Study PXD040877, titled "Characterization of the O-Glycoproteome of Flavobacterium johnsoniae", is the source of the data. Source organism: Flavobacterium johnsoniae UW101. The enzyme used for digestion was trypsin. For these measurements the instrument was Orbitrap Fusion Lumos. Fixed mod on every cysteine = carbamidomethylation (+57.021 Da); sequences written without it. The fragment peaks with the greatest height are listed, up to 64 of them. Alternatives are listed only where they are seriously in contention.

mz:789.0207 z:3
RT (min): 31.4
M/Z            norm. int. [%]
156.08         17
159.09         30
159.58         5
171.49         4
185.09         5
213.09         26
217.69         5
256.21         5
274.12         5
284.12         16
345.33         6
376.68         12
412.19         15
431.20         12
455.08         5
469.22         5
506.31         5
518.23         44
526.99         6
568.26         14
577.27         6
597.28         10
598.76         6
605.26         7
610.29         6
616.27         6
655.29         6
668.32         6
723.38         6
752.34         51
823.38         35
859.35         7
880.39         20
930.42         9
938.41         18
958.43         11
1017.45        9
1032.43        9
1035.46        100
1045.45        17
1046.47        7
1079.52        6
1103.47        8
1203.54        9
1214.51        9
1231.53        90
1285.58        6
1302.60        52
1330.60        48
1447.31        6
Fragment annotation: y1 at 156.08, y3 at 431.20, y4 at 568.26, y5 at 655.29, y6 at 752.34, y6(2+) at 376.68, y7 at 823.38, y7(2+) at 412.19, y8 at 938.41, y9 at 1035.46, y9(2+) at 518.23, y20(2+) at 1046.47, b2 at 274.12, b9 at 1032.43, b10 at 1103.47, b12 at 1231.53, b12(2+) at 616.27, b13 at 1330.60, y9-H2O at 1017.45, b12-NH3 at 1214.51, a12 at 1203.54, a13 at 1302.60, int PS at 185.09, int PD at 213.09, int PDA at 284.12, int PSHF at 469.22, int PSHFQ at 597.28, int PDAPSH at 605.26, immonium W at 159.09
Assignment: WSVSGDREDAAGVPDAPSHFQH
Chance of being right: 99%
Modified residues: none
Chemical formula: C102H145N31O35
Theoretical neutral mass: 2364.0519 Da
Bonds covered: 12 of 21
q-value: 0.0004
Protein match: OmpA/MotB domain protein (Fjoh_0697, A5FM39)
Protein positions: 187-208
Measured neutral mass: 2364.040 Da
Cleavage: one end was not made by the enzyme